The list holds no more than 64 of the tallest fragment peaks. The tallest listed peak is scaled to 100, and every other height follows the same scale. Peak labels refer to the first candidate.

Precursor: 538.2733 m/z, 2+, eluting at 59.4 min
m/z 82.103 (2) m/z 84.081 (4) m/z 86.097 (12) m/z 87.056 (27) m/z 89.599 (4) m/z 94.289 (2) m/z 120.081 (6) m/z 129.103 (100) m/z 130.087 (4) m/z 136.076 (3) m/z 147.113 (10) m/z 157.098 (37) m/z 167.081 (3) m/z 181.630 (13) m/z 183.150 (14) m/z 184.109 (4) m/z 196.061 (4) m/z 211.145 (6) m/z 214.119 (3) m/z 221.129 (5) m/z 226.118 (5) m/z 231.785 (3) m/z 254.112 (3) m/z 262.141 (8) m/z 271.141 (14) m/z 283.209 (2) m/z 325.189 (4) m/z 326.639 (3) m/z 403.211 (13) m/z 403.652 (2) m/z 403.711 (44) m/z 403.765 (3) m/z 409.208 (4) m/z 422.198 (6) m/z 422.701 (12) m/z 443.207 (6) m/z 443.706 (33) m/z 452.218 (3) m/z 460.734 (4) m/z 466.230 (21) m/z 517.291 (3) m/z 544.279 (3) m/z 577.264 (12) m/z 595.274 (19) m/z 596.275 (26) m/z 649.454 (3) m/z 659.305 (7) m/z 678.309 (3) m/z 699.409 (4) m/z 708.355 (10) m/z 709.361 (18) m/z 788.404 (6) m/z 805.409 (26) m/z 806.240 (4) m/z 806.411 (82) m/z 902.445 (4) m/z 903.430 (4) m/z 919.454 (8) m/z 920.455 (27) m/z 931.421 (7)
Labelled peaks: 147.113 [y(1)]; 262.141 [y(2)]; 409.208 [y(3)]; 466.230 [y(4)]; 595.274 [y(5)]; 708.355 [y(6)]; 805.409 [y(7)]; 403.211 [y(7)(2+)]; 919.454 [y(8)]; 157.098 [b(2)]; 271.141 [b(3)]; 130.087 [y(1)-17]; 577.264 [y(5)-18]; 254.112 [b(3)-17]; 129.103 [a(2)]; 183.150 [int PI-28]; 211.145 [int PI]; 214.119 [int VN]; 325.189 [int NPI]; 544.279 [int PIEGF]; 659.305 [int PIEGFD]; 84.081 [imm. K-17]; 86.097 [imm. L/I]; 87.056 [imm. N]; 120.081 [imm. F]
Interpretation: GVNPIEGFDK, almost certain, 99%
Modified residues: none
Monoisotopic mass: 1074.5346 Da
Share of listed intensity explained: 51%
Cleavages seen: 8 of 9
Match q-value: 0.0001
Cleavage: one end was not made by the enzyme

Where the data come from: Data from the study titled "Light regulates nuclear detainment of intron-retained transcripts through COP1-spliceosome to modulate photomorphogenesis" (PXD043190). The specimen is from Arabidopsis thaliana. Protein digestion was performed with trypsin. The mass spectrometer used was Orbitrap Fusion, with HCD as the fragmentation method.